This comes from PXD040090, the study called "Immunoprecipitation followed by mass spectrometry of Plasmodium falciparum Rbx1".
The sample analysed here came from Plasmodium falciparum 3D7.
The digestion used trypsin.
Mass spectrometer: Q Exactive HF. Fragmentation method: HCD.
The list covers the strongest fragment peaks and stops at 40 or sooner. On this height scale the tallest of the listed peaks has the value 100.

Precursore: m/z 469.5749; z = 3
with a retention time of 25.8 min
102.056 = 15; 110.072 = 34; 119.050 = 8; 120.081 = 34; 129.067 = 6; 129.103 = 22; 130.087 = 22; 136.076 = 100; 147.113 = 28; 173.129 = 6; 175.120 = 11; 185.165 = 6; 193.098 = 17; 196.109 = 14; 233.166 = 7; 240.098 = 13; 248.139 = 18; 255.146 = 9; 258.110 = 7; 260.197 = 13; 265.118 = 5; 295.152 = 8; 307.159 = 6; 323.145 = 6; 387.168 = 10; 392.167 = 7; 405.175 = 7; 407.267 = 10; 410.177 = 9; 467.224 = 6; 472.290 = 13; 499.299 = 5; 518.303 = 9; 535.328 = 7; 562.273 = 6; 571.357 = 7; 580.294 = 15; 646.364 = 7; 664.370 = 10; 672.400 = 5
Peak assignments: 136.08 imm Y, 110.07 imm H, 120.08 imm F, 147.11 y1, 130.09 y1-NH3, 129.10 y1-H2O, 580.29 b7, 102.06 imm E, 260.20 y2, 240.10 EQ-H2O internal, 664.37 y5, 387.17 EQF-H2O internal, 407.27 y3, 410.18 b5, 518.30 y4-NH3, 295.15 a4, 535.33 y4, 646.36 y5-H2O, 392.17 b5-H2O, 258.11 EQ internal, 405.18 EQF internal, 129.07 GA internal, 323.15 b4, 562.27 b7-H2O
Peptide call: GGAHSIGYEQFLK 0.99
Elemental formula: C64H95N17O19
Cleavages seen: 8 of 12
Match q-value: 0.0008
From protein: phosphatidylinositol 3-kinase (PF3D7_0515300, Q8I3V5)
Neutral mass: 1405.703 Da
Termini: one end was not made by the enzyme
Order not shown by the fragments: G1-H4, I6-G7